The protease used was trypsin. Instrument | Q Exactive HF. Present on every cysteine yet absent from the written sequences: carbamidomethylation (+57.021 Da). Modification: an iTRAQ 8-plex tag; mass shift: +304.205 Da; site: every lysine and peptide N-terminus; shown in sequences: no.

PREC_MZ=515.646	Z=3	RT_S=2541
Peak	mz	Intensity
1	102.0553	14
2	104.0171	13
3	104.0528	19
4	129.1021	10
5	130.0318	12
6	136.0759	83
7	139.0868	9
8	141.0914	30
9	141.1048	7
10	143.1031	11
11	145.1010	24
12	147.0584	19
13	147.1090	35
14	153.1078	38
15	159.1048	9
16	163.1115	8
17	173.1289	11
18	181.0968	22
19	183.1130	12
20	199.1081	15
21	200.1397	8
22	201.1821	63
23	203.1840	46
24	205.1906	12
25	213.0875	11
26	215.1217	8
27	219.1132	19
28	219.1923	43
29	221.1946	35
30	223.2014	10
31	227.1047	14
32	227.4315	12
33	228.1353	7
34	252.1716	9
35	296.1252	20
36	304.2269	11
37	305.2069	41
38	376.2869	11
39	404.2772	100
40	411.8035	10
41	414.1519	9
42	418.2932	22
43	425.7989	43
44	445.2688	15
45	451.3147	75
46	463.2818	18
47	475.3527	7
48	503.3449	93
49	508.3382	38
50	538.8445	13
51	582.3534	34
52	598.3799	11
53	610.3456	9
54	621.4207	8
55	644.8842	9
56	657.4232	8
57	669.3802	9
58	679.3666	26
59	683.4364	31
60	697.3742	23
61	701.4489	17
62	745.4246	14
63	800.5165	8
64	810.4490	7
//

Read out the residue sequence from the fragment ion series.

The neutral mass is 1543.916 Da for the 3+ precursor at m/z 515.646.

From the C-terminus, the y series, with water plus one proton (19.018) as its origin:
y1 451.3147: +432.2969 = K(+304.21)
y2 582.3534: +131.0387 = M
y3 745.4246: +163.0712 = Y
Interval from the last y ion to the full peptide (MH+): 799.50 = unidentified residues

With a proton (1.007) as the starting point, the b ladder from the N-terminus reads:
b1 404.2772: +403.2699 = V with the terminal +304.21
b2 503.3449: +99.0677 = V
b4 701.4489: +198.1040 = a gap that fits P + T (order open)
b5 800.5165: +99.0676 = V
From the last b ion to the whole peptide (MH+, less water): 726.40 = unidentified residues

Combined: VV[198.1040 Da]VYMK. These steps give only the mass of each gap.

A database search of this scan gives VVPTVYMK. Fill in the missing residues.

- PT: calculated 198.100, observed 198.1040
Its calculated mass is 1543.926 Da, and the precursor gives 1543.916.

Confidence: secure, 99%
Peak assignments: 404.2772 b1, 503.3449 b2, 136.0759 imm. Y, 451.3147 y1, 582.3534 y2, 683.4364 b4-H2O, 104.0528 imm. M, 701.4489 b4, 745.4246 y3, 376.2869 a1, 800.5165 b5, 475.3527 a2